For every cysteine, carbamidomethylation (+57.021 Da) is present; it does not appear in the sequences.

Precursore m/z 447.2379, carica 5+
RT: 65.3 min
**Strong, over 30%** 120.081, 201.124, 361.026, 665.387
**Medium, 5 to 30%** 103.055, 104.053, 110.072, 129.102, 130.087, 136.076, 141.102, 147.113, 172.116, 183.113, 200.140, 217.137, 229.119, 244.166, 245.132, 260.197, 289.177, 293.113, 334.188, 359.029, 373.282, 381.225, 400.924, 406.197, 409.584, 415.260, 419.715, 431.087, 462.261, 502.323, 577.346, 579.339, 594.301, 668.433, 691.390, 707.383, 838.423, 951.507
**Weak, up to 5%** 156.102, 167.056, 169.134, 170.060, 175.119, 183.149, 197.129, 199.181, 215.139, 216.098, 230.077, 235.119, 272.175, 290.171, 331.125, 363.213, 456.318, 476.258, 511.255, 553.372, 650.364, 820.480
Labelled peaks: 104.053 immonium M, 110.072 immonium H, 120.081 immonium F, 129.102 y1-H2O, 130.087 y1-NH3, 147.113 y1, 217.137 a2, 230.077 int(GGD), 244.166 y2, 245.132 b2, 289.177 y5++, 331.125 int(DTN), 334.188 int(PVH), 363.213 y3-H2O, 381.225 y3, 419.715 b7++, 476.258 b8++, 511.255 y10++, 577.346 y5, 691.390 y6, 838.423 b7, 951.507 b8
Likeliest peptide: MLINQHTLLFGGDTNPVHPK
Reliability: high
Molecular formula: C100H158N28O28S; Matched intensity: 37%; Backbone bonds with an ion: 9 of 19; Protein: [Pyruvate dehydrogenase (acetyl-transferring)] kinase isozyme 3, mitochondrial (PDK3, Q15120); Residues: 163-182; Organism: Homo sapiens; Measured neutral mass: 2231.153 Da

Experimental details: Species of origin: Homo sapiens. Experimental condition: material: kidney tissue; method: LC-MS/MS, Q Exactive HF. Cleaved with trypsin. Fragmentation: HCD.